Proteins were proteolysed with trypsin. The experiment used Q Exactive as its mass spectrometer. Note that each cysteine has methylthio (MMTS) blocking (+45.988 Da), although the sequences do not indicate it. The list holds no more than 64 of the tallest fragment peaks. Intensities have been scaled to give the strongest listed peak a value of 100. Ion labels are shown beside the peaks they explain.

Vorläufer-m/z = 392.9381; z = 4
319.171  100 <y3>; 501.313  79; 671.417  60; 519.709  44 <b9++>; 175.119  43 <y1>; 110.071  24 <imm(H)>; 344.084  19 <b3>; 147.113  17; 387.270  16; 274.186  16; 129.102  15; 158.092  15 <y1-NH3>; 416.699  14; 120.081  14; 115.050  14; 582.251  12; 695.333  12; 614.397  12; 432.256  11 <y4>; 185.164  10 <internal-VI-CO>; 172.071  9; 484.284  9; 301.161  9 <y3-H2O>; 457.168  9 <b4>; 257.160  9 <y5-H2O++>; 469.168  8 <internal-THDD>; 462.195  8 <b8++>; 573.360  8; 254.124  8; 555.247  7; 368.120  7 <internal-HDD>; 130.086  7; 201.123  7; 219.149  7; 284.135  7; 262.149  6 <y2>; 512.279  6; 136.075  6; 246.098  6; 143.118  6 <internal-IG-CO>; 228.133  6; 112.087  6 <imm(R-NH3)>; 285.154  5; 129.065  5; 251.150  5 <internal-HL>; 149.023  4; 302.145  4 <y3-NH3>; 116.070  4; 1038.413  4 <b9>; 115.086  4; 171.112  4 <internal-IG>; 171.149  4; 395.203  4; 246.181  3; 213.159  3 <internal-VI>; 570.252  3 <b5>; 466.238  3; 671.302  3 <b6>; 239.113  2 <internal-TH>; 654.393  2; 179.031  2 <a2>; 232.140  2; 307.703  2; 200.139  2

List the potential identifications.
1. GCHLLTHDDVIGSR, probability 99%